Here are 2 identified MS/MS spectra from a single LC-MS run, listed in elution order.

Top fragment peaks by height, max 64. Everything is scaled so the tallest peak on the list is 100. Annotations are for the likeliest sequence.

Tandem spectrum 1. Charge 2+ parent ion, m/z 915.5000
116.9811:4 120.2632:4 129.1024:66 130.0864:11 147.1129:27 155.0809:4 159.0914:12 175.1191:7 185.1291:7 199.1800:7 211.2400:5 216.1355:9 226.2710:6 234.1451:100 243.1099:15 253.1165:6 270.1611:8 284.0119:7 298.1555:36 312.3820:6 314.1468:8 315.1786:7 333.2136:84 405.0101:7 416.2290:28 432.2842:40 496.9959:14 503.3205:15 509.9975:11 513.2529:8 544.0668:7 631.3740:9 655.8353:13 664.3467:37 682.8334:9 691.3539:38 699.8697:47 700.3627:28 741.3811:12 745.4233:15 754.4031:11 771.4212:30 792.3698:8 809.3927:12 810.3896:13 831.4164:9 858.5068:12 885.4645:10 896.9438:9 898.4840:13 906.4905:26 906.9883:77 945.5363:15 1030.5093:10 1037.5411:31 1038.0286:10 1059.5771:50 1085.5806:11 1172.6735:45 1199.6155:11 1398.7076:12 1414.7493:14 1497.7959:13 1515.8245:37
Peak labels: y2 234.1451; y3 333.2136; precursor-NH3(2+) 906.9883; y1-H2O 129.1024; y10 1059.5771; b12(2+) 699.8697; y11 1172.6735; y4 432.2842; b12-NH3(2+) 691.3539; y14 1515.8245; b11(2+) 664.3467; b2-NH3 298.1555; b6 771.4212; b3 416.2290; y1 147.1129; precursor-H2O(2+) 906.4905; y5 503.3205; NQ internal 243.1099; y7 745.4233; y9 945.5363; y13 1414.7493; b11-NH3(2+) 655.8353; b13 1497.7959; y8 858.5068; b12 1398.7076; immonium W 159.0914; b10 1199.6155; y1-NH3 130.0864; b6-NH3 754.4031; b9 1085.5806; b7 885.4645; y2-H2O 216.1355; y6 631.3740; NQA internal 314.1468; b4-NH3 513.2529; b2 315.1786
Putative peptide: KWTNQLNSLNQAVVSK (confidence 0.99)
Formula: C80H132N24O25
Cleavages seen: 13 of 15
Protein: COP9 signalosome complex subunit 2 (COPS2, P61201)

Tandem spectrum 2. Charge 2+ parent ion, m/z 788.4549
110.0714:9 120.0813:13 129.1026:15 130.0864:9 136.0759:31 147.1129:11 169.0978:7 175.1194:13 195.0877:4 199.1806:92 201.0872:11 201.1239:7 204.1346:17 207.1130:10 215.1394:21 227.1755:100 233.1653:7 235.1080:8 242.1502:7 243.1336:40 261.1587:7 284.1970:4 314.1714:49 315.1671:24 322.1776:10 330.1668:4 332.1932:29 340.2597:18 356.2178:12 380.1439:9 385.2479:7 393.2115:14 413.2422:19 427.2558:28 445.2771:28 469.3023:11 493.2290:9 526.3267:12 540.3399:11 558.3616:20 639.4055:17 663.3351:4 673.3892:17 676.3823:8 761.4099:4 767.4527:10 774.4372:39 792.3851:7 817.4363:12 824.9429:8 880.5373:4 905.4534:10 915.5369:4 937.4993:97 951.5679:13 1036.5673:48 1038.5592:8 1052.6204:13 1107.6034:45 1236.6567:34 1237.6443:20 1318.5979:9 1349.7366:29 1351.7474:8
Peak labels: b2 227.1755; y8 937.4993; a2 199.1806; IEA internal 314.1714; y9 1036.5673; y10 1107.6034; IE internal 243.1336; y7 774.4372; y11 1236.6567; immonium Y 136.0759; y3 332.1932; y12 1349.7366; y4 445.2771; IIEA internal 427.2558; y3-NH3 315.1671; IE-CO internal 215.1394; y5 558.3616; IEAV internal 413.2422; b3 340.2597; b6 639.4055; y2 204.1346; y6 673.3892; y1-H2O 129.1026; IIE internal 356.2178; EA internal 201.0872; y1 147.1129; b5 540.3399; b4 469.3023; YTDI internal 493.2290; YTD internal 380.1439; y1-NH3 130.0864; IQ internal 242.1502; TDI internal 330.1668
Putative peptide: LIIEAVYTDIIQGK (confidence 0.99)
Formula: C73H122N16O22
Cleavages seen: 12 of 13
Protein: COP9 signalosome complex subunit 7b (COPS7B, Q9H9Q2)

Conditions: Organism(s): Homo sapiens. Spectra were acquired by HCD fragmentation.